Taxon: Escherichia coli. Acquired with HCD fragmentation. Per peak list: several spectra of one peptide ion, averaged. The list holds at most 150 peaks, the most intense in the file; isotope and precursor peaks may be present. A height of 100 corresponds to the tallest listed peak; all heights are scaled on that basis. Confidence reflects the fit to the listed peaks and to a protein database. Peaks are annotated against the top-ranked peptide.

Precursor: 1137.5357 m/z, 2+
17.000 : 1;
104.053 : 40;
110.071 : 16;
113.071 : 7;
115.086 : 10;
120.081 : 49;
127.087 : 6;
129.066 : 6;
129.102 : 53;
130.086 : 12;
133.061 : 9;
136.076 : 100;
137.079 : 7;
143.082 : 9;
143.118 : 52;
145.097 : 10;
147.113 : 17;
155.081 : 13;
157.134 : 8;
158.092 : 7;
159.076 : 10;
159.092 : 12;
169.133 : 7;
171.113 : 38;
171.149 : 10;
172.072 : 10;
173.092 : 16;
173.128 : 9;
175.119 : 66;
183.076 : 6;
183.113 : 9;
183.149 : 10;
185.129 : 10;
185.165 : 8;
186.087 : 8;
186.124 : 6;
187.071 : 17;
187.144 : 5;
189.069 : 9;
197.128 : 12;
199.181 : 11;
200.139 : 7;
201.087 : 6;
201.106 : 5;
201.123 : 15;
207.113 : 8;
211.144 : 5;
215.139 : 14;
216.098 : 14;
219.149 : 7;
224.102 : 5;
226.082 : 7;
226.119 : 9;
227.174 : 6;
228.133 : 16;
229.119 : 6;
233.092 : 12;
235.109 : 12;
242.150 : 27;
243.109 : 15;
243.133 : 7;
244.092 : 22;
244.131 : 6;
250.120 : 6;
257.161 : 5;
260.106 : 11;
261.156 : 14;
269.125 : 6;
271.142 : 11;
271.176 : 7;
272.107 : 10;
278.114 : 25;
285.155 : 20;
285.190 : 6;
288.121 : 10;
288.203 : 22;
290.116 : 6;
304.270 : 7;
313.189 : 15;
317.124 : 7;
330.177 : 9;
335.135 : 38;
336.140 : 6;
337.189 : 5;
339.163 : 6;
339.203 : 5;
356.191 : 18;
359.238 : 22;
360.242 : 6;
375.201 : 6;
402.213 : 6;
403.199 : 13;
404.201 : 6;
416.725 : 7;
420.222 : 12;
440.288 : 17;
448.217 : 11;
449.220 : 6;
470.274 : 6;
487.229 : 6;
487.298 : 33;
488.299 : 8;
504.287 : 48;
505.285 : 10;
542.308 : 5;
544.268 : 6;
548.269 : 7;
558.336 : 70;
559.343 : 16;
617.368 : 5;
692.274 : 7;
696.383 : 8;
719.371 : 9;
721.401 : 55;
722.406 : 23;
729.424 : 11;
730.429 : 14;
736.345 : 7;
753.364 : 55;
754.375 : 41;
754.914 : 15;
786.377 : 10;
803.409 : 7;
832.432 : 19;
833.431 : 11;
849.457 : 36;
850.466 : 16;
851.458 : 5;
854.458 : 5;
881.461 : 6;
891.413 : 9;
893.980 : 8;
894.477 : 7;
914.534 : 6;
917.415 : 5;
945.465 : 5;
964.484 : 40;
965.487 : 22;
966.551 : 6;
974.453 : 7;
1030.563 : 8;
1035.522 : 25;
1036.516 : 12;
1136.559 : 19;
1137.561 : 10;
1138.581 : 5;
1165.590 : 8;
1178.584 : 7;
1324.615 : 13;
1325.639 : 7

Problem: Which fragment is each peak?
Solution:
175.119,y1
288.203,y2
359.238,y3
487.298,y4
558.336,y5
721.401,y6
849.457,y7
964.484,y8
1035.522,y9
278.114,b2
335.135,b3
448.217,b4
803.409,b7
158.092,y1-NH3
271.176,y2-NH3
470.274,y4-NH3
832.432,y7-NH3
260.106,b2-H2O
317.124,b3-H2O
786.377,b7-NH3
250.120,a2
420.222,a4
271.142,internal AQA
272.107,internal GMT-H2O
285.155,internal NGI
288.121,internal TAD
290.116,internal GMT
313.189,internal QAL
356.191,internal LNQ
104.053,immonium M
136.076,immonium Y
137.079,immonium Y+i
336.140,b3+i
360.242,y3+i
449.220,b4+i
488.299,y4+i
559.343,y5+i
722.406,y6+i
833.431,y7-NH3+i
850.466,y7+i
851.458,y7+2i
965.487,y8+i
1036.516,y9+i

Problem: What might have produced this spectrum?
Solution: YNGILNQM[Oxidation]GMTADQYAQALR 95%